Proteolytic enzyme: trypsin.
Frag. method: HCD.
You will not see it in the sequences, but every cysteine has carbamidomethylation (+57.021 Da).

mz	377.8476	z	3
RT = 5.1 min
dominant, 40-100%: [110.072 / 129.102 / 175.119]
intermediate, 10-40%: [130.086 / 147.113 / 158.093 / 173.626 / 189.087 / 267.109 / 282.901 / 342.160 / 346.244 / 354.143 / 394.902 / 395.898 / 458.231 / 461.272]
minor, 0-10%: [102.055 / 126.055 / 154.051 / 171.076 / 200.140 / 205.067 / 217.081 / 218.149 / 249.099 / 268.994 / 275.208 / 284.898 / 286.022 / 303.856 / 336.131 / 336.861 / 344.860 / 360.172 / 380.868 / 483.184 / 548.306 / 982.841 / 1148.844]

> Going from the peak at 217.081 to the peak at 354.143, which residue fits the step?
Delta = 137.062; match: histidine (H) (residue mass 137.059).

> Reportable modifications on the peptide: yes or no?
No, there is none to report.

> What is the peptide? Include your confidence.
#1 SEHETSDAKK [99%]

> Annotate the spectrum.
* 147.113 = y1
* 275.208 = y2
* 346.244 = y3
* 173.626 = y3 2+
* 461.272 = y4
* 548.306 = y5
* 458.231 = y8 2+
* 217.081 = b2
* 354.143 = b3
* 483.184 = b4
* 336.131 = b6 2+
* 129.102 = y1-H2O
* 130.086 = y1-NH3
* 189.087 = a2
* 200.140 = int AK
* 249.099 = int EH-H2O
* 267.109 = int EH
* 102.055 = Imm-E
* 110.072 = Imm-H

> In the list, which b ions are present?
b2, b3, b4 and b6.

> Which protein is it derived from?
Ubiquitin carboxyl-terminal hydrolase 8 (USP8, P40818), residues 557 to 566.

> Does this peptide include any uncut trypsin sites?
The number of missed sites is 1: after K9.

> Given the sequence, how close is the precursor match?
Referenced to the computed m/z of 377.8474, the error is +0.5 ppm.